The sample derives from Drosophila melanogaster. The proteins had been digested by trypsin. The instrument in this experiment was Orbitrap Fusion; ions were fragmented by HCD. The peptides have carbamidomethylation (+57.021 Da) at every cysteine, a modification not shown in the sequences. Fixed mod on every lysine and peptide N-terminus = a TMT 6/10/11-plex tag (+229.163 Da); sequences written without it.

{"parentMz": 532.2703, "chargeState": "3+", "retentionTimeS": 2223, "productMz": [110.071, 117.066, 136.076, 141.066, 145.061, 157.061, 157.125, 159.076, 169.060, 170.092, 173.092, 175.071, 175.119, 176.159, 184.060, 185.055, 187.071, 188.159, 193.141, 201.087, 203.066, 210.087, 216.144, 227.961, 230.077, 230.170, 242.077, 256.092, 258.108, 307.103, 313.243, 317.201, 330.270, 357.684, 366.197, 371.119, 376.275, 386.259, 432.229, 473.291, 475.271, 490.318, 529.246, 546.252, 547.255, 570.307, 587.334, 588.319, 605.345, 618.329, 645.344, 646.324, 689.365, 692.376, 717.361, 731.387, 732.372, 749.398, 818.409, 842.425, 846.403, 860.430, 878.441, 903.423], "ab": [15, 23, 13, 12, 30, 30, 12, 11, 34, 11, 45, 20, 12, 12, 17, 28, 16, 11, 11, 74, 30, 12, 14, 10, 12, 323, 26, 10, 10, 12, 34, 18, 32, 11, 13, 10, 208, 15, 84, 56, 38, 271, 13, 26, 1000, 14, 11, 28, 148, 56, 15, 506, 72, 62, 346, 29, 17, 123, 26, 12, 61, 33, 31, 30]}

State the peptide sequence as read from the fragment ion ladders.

The 3+ precursor ion, m/z 532.2703, has neutral mass 1593.789 Da.

Here is the y series, read from the C-terminus and starting from water plus a proton (19.018):
y1 376.275: +357.257 = K(+229.16)
y2 490.318: +114.043 = N
y3 605.345: +115.027 = D
y4 692.376: +87.031 = S
y5 749.398: +57.022 = G
y6 878.441: +129.043 = E
Remainder from the last y ion to MH+: 716.36 = a gap that this step does not resolve

b series, read from the N-terminus, beginning at a proton (1.007):
b1 317.201: +316.194 = S with the terminal +229.16
b2 432.229: +115.028 = D
b3 547.255: +115.026 = D
b4 646.324: +99.069 = V
b5 717.361: +71.037 = A
b6 846.403: +129.042 = E
b7 903.423: +57.020 = G

The peptide assignment is SDDVAEGSDNK, for which the calculated mass is 1593.789 Da.

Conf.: 0.99
Fragment ions:
117.066  internal GS-CO
145.061  internal GS
159.076  internal EG-CO
169.060  internal EG-H2O
173.092  internal AE-CO
175.071  internal SD-CO
185.055  internal SD-H2O
187.071  internal EG
201.087  internal AE
203.066  internal SD
230.077  internal DN
230.170  intact tag
258.108  internal AEG
317.201  b1
366.197  y5-H2O++
376.275  y1
432.229  b2
473.291  y2-NH3
490.318  y2
529.246  b3-H2O
547.255  b3
587.334  y3-H2O
588.319  y3-NH3
605.345  y3
618.329  a4
646.324  b4
689.365  a5
692.376  y4
717.361  b5
731.387  y5-H2O
732.372  y5-NH3
749.398  y5
818.409  a6
846.403  b6
860.430  y6-H2O
878.441  y6
903.423  b7